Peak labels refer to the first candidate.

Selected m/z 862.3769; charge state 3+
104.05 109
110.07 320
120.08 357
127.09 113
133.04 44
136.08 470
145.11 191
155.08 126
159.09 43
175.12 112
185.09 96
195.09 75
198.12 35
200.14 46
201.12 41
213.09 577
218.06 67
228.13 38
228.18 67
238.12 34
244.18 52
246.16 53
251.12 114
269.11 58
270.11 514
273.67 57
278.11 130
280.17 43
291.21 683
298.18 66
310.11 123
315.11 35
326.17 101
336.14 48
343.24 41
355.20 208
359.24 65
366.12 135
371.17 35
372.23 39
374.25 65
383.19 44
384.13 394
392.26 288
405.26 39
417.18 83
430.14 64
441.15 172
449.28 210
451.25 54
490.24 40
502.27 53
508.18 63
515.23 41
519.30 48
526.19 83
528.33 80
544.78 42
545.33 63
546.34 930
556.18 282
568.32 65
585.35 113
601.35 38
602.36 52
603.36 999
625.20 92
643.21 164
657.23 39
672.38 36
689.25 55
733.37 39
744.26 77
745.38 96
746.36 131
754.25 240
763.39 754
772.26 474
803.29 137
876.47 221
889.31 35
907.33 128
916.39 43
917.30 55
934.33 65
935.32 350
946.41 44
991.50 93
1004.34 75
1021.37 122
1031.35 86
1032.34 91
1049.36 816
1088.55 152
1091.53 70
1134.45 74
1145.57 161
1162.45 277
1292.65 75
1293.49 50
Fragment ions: 291.21: y1, 392.26: y2, 449.28: y3, 546.34: y4, 273.67: y4²⁺, 603.36: y5, 763.39: y6, 876.47: y7, 991.50: y8, 1088.55: y9, 544.78: y9²⁺, 1145.57: y10, 1292.65: y11, 384.13: b3, 441.15: b4, 556.18: b5, 643.21: b6, 772.26: b7, 935.32: b8, 1049.36: b9, 1162.45: b10, 1293.49: b11, 374.25: y2-H2O, 528.33: y4-H2O, 585.35: y5-H2O, 745.38: y6-H2O, 746.36: y6-NH3, 366.12: b3-H2O, 625.20: b6-H2O, 754.25: b7-H2O, 917.30: b8-H2O, 1031.35: b9-H2O, 1032.34: b9-NH3, 744.26: a7, 907.33: a8, 1021.37: a9, 1134.45: a10, 127.09: internal GP-CO, 155.08: internal GP, 185.09: internal PD-CO, 195.09: internal HG, 200.14: internal NI-CO, 213.09: internal PD, 218.06: internal C(+57.02)G, 228.13: internal NI, 269.11: internal MH, 270.11: internal GPD, 278.11: internal YN, 310.11: internal HGD, 315.11: internal C(+57.02)GP, 326.17: internal PDI, 336.14: internal MFG, 383.19: internal GPDI, 417.18: internal FGPD, 104.05: imm(M), 110.07: imm(H), 120.08: imm(F), 133.04: imm(C(cam)), 136.08: imm(Y), 145.11: whole tag
Proposed sequence: DMHGDSEYNIMFGPDIC(+57.02)GPGTK(+144.10) [0.99]
Modifications: carbamidomethylation on C17 and an iTRAQ 4-plex tag on K22
Calculated monoisotopic mass: 2584.1154 Da
Precursor mass error: -2.5 ppm
Matched intensity: 84%
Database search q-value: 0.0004
Protein: Calreticulin (Calr, P14211)
Precursor neutral mass: 2584.109 Da

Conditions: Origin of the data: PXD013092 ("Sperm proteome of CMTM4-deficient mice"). The analysed material came from Mus musculus. Peptides were produced with trypsin as the protease. The data come from Q Exactive.